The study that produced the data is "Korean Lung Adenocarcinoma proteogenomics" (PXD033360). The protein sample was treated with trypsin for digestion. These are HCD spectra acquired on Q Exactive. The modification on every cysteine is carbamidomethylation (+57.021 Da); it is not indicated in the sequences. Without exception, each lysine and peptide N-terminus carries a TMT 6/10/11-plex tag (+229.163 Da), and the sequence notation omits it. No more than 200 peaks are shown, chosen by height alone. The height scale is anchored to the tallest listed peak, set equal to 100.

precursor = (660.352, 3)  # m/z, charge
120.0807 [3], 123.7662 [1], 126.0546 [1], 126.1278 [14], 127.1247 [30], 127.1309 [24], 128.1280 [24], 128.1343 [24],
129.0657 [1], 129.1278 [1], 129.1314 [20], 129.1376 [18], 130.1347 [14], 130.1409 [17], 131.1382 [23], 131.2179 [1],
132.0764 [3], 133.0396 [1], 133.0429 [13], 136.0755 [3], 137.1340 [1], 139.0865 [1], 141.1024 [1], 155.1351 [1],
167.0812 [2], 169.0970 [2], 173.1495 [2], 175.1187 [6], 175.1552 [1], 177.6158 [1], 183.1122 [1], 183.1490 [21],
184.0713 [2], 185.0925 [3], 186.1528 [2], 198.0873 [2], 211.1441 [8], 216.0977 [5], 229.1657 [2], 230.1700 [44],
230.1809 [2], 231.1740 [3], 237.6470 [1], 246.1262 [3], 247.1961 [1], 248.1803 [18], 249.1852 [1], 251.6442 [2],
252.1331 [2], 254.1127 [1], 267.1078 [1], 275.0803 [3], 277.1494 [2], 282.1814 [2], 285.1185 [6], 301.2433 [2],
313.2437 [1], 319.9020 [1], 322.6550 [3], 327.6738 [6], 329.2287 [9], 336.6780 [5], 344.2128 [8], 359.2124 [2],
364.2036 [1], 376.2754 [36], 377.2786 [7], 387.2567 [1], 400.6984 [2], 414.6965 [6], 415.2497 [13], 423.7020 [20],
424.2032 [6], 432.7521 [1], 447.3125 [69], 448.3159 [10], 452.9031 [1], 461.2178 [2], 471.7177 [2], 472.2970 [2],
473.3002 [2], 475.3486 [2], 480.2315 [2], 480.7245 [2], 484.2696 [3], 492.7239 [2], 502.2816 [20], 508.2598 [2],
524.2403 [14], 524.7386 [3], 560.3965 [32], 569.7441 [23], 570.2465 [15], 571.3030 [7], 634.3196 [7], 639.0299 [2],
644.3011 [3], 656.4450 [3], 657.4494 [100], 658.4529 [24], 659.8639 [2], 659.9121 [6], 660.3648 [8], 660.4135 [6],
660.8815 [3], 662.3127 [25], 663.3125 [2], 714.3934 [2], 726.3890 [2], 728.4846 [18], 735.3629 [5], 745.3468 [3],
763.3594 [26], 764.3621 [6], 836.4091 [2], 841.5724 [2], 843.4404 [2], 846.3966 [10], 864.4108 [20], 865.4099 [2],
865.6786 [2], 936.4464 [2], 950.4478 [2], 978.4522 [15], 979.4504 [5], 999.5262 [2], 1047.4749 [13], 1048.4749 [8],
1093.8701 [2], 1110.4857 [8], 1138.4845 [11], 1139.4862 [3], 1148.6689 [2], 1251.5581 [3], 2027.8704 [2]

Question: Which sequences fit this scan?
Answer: NASCTTNCLAPLAK - near certain, 99%

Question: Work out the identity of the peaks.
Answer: 376.2754 y1, 447.3125 y2, 560.3965 y3, 657.4494 y4, 329.2287 y4²⁺, 728.4846 y5, 841.5724 y6, 344.2128 b1, 415.2497 b2, 502.2816 b3, 662.3127 b4, 763.3594 b5, 864.4108 b6, 978.4522 b7, 1138.4845 b8, 1251.5581 b9, 484.2696 b3-H2O, 644.3011 b4-H2O, 745.3468 b5-H2O, 846.3966 b6-H2O, 387.2567 a2, 634.3196 a4, 735.3629 a5, 836.4091 a6, 1110.4857 a8, 141.1024 internal AP-CO, 169.0970 internal AP, 183.1490 internal PL-CO, 198.0873 internal TN-H2O, 211.1441 internal PL, 216.0977 internal TN, 275.0803 internal NC, 282.1814 internal LAP, 133.0429 imm(C(cam)), 230.1700 whole tag, 126.1278 reporter, 127.1247 reporter, 127.1309 reporter, 128.1280 reporter, 128.1343 reporter, 129.1278 reporter, 129.1314 reporter, 129.1376 reporter, 130.1347 reporter, 130.1409 reporter, 131.1382 reporter, 231.1740 whole tag iso1, 377.2786 y1 iso1, 448.3159 y2 iso1, 658.4529 y4 iso1, 663.3125 b4 iso1, 764.3621 b5 iso1, 865.4099 b6 iso1, 979.4504 b7 iso1, 1139.4862 b8 iso1

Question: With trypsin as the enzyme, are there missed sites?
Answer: None were missed.